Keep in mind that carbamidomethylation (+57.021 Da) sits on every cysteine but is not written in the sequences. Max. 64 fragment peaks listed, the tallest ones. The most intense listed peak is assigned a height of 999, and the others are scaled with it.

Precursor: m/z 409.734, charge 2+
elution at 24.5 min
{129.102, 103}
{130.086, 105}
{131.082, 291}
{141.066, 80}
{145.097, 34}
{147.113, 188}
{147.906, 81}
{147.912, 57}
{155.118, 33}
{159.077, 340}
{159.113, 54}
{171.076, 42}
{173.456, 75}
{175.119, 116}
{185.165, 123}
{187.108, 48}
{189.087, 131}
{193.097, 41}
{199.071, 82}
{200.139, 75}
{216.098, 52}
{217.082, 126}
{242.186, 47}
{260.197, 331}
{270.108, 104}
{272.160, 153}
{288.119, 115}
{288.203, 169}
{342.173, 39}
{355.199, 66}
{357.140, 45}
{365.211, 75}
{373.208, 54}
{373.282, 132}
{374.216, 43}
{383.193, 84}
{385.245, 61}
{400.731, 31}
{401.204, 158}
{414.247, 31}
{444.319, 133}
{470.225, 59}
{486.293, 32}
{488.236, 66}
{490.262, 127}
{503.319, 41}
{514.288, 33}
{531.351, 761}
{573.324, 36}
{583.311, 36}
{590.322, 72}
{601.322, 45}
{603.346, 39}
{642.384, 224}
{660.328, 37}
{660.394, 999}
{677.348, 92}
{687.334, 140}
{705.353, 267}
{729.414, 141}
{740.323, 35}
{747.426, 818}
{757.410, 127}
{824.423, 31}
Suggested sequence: ASESALLK
How sure: high
Other contenders: nothing close
Mods: none
Molecular formula: C35H63N9O13
Theoretical neutral mass: 817.4545 Da
Explained intensity: 69%
Bond coverage: 7 of 7
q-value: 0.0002
Source protein: Conserved domain protein (cbdbA1024, A0A916KMN4)
Protein positions: 177-184
Precursor neutral mass: 817.453 Da
Residues whose order the peaks leave open: none
What each peak is: 129.102 [y1-H2O], 130.086 [y1-NH3], 131.082 [a2], 141.066 [b2-H2O], 147.113 [y1], 159.077 [b2], 189.087 [SE-CO internal], 199.071 [SE-H2O internal], 217.082 [SE internal], 242.186 [y2-H2O], 260.197 [y2], 270.108 [b3-H2O], 272.160 [SAL internal], 288.119 [b3], 357.140 [b4-H2O], 365.211 [y7-H2O++], 373.282 [y3], 374.216 [y7++], 385.245 [SALL internal], 400.731 [prec-H2O++], 401.204 [ESAL internal], 444.319 [y4], 531.351 [y5], 642.384 [y6-H2O], 660.394 [y6], 729.414 [y7-H2O], 747.426 [y7]

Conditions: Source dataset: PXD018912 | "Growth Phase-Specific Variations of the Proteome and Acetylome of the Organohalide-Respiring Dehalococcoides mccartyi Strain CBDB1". Sample: Dehalococcoides mccartyi CBDB1. Urea lysis with freeze/thaw and sonication, DTT/IAA, trypsin digestion, C18 desalting; acetyl-lysine peptides enriched with PTMScan antibody beads; nanoLC C18 100 min gradient, Orbitrap Fusion or Q Exactive HF, HCD data-dependent acquisition. Sample conditions: strain: CBDB1; material: cells; medium: carbonate-buffered synthetic medium with acetate, hydrogen and 1,2,3-trichlorobenzene. Protease: trypsin.